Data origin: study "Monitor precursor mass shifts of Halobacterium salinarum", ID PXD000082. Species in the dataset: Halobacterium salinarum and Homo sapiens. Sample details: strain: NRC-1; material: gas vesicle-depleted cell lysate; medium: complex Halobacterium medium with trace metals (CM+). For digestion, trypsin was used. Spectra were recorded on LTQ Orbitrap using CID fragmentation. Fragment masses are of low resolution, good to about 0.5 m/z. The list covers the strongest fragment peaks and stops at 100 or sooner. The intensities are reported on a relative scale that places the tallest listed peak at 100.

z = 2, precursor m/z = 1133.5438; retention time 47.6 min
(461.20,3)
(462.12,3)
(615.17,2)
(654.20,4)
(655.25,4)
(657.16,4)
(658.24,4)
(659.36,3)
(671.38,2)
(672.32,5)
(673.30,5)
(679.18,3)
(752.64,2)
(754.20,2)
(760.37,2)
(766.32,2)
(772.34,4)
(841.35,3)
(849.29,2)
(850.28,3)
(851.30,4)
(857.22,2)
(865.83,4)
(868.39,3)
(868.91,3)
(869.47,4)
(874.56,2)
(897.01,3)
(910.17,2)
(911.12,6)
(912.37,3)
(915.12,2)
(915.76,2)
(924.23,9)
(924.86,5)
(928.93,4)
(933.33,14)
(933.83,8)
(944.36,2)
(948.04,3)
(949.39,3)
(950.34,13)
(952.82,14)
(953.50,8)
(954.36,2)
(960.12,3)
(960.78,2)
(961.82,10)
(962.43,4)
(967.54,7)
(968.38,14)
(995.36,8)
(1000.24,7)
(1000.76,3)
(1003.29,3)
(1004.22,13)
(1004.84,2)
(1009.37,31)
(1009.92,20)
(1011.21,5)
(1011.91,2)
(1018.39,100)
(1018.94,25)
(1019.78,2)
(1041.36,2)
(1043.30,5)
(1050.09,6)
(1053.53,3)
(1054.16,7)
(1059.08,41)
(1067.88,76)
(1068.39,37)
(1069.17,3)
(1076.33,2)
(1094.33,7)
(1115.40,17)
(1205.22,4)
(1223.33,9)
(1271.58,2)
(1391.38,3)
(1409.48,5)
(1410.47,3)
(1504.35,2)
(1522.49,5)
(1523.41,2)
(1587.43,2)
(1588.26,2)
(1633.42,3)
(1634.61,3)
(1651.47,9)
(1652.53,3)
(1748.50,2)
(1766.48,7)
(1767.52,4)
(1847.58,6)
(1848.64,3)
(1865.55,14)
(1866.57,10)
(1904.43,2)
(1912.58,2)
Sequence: ESHPDISGGDVEGELEDVGIVL [very strong, 99%]
Precursor error: +3.6 ppm
Backbone bonds with an ion: 12 of 21
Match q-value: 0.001
Protein match: Serine hydroxymethyltransferase (glyA, Q9HPY5)
Protein positions: 321-342
Order taken from the database: E1-I6, S7-D10, G13-E14
Assignments: 615.17 is y6; 857.22 is y8; 1043.30 is y10; 679.18 is b6; 995.36 is b10; 1094.33 is b11; 1223.33 is b12; 1409.48 is b14; 1522.49 is b15; 1651.47 is b16; 1766.48 is b17; 1865.55 is b18; 933.33 is b18²⁺; 961.82 is b19²⁺; 1018.39 is b20²⁺; 1067.88 is b21²⁺; 968.38 is y9-H2O; 1076.33 is b11-H2O; 1205.22 is b12-H2O; 1391.38 is b14-H2O; 1633.42 is b16-H2O; 1748.50 is b17-H2O; 1847.58 is b18-H2O; 924.23 is b18-H2O²⁺; 952.82 is b19-H2O²⁺; 1009.37 is b20-H2O²⁺; 1059.08 is b21-H2O²⁺; 1410.47 is b14 iso1; 1523.41 is b15 iso1; 1634.61 is b16-H2O iso1; 1652.53 is b16 iso1; 1767.52 is b17 iso1; 1848.64 is b18-H2O iso1; 1866.57 is b18 iso1